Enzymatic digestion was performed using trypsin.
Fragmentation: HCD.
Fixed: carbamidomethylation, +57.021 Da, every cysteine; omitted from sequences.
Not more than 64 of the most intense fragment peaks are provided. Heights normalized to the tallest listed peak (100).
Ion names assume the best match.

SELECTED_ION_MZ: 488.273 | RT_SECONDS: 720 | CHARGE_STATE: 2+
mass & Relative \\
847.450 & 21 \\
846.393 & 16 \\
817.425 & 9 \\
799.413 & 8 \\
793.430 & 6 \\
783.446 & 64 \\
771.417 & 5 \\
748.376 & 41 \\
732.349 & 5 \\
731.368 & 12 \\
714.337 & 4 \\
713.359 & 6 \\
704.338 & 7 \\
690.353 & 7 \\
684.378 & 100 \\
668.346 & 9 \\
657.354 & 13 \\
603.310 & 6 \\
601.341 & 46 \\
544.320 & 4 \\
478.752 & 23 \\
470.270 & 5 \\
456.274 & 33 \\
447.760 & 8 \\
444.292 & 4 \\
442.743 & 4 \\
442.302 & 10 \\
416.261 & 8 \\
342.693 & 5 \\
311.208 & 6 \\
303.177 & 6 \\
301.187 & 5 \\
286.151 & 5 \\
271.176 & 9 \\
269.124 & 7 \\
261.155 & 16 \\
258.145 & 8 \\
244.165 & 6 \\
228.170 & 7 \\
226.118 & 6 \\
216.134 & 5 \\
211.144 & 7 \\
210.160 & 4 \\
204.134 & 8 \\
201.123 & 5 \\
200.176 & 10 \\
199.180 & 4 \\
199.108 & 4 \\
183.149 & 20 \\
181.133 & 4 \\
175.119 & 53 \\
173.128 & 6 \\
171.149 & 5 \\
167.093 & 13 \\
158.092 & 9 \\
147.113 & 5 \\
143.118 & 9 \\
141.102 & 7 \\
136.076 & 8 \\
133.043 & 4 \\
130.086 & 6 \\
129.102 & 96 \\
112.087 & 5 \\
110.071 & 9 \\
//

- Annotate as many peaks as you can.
  112.087 immonium R-NH3
158.092 y(1)-NH3
175.119 y(1)
200.176 a(2)
210.160 b(2)-H2O
211.144 b(2)-NH3
228.170 b(2)
286.151 y(2)-NH3
303.177 y(2)
311.208 b(3)-CH4SO
416.261 y(3)
456.274 prec-CH4SO 2+
544.320 y(4)
601.341 y(5)
684.378 y(6)-CH4SO
748.376 y(6)
783.446 y(7)-CH4SO
847.450 y(7)

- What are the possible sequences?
  KVM[Oxidation]GQLQR
Estimated probability: 99%

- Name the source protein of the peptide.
  Linker for activation of T-cells family member 2 (LAT2, Q9GZY6), residues 207 to 214.

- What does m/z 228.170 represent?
  The peak at m/z 228.170 comes from b(2), that is, the first 2 residues (KV), charge 1+.

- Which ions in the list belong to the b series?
  b2.

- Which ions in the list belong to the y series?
  y1, y2, y3, y4, y5, y6 and y7.